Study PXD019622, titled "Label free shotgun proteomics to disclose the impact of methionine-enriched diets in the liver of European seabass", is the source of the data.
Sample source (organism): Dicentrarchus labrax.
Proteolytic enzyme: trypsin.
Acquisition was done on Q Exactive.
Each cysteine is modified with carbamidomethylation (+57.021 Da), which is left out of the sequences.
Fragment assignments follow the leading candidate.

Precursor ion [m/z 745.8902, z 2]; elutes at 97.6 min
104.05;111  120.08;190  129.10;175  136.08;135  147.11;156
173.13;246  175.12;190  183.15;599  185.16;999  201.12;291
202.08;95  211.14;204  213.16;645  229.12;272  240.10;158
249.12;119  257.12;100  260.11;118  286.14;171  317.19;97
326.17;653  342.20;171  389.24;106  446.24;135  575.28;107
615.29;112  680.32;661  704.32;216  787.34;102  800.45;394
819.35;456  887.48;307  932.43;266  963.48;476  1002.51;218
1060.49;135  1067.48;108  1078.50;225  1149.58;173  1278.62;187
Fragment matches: 120.08 is immonium F | 129.10 is y1-18 | 147.11 is y1 | 185.16 is a2 | 213.16 is b2 | 342.20 is b3 | 389.24 is y3 | 800.45 is y7 | 887.48 is y8 | 1002.51 is y9 | 1149.58 is y10 | 1278.62 is y11
Best hit: IVEFDSPSNLLEK
Confidence: almost certain, 99%
Alternative assignments: none found
Mods: none
Elemental formula: C67H107N15O23
Calculated mass: 1489.7664 Da
Matched intensity: 36%
Protein's organism: Dicentrarchus labrax
Observed mass: 1489.766 Da
Stretches of unproven order: I1-V2, P7-L10, L11-E12